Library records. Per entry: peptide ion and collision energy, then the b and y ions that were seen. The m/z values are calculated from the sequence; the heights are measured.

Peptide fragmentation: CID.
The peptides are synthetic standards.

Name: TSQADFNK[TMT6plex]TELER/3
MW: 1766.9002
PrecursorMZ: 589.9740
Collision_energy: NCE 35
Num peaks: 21
175.119 2 y1
189.087 2 b2
304.162 2 y2
317.146 2 b3
388.183 5 b4
417.246 11 y3
503.210 11 b5
546.288 8 y4
559.822 22 y7++
561.293 8 b8++
633.356 30 y8++
647.336 12 y5
650.278 3 b6
676.338 6 b10++
690.870 53 y9++
726.388 100 y10++
732.880 3 b11++
764.321 1 b7
790.418 72 y11++
797.402 6 b12++
833.934 5 y12++

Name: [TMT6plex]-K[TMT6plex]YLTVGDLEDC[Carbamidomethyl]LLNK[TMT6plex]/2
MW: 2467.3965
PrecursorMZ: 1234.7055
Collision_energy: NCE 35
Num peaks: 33
376.276 8 y1
490.319 16 y2
587.428 34 b1
603.403 14 y3
618.374 2 b7++
674.853 1 y9++
716.487 5 y4
739.437 2 b9++
750.491 21 b2
796.950 3 b10++
859.963 12 y13++
863.576 27 b3
876.517 85 y5
933.508 4 b12++
941.495 1 y14++
964.623 32 b4
990.050 6 b13++
991.544 26 y6
1047.071 9 b14++
1063.692 39 b5
1120.713 23 b6
1235.740 11 b7
1348.698 14 y9
1405.719 61 y10
1477.867 22 b9
1504.788 17 y11
1592.894 100 b10
1605.836 29 y12
1718.920 13 y13
1752.924 4 b11
1866.008 12 b12
1881.983 25 y14
1979.092 16 b13

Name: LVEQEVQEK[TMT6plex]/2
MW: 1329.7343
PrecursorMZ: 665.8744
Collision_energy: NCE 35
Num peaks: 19
213.160 2 b2
342.202 7 b3
366.726 2 y4++
376.276 46 y1
431.248 2 y5++
470.261 8 b4
495.277 11 y6++
505.318 48 y2
559.798 29 y7++
599.304 27 b5
609.332 5 y8++
633.377 100 y3
698.372 31 b6
732.445 40 y4
826.430 21 b7
861.488 18 y5
955.473 26 b8
989.547 12 y6
1118.589 5 y7

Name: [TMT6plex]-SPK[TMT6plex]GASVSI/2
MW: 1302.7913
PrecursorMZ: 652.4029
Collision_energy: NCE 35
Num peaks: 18
219.134 1 y2
317.202 15 b1
318.202 1 y3
414.771 7 b4++
450.289 18 b5++
476.271 1 y5
493.805 57 b6++
494.305 28 y8++
533.293 2 y6
543.340 81 b7++
586.856 100 b8++
771.513 2 b3
828.534 2 b4
890.551 1 y7
899.571 3 b5
986.604 3 b6
987.604 36 y8
1085.672 2 b7

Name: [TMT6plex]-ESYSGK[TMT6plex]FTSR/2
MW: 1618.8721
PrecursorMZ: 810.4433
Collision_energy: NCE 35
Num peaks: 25
262.151 3 y2
359.213 25 b1
363.199 3 y3
446.245 13 b2
462.777 3 y6++
506.293 3 y7++
510.267 7 y4
555.813 6 b6++
587.825 7 y8++
609.308 14 b3
629.348 8 b7++
631.341 100 y9++
679.871 11 b8++
696.340 13 b4
723.387 24 b9++
753.362 6 b5
867.525 3 y5
924.546 10 y6
1011.578 21 y7
1110.620 10 b6
1174.642 13 y8
1257.688 4 b7
1261.674 41 y9
1358.736 4 b8
1445.768 27 b9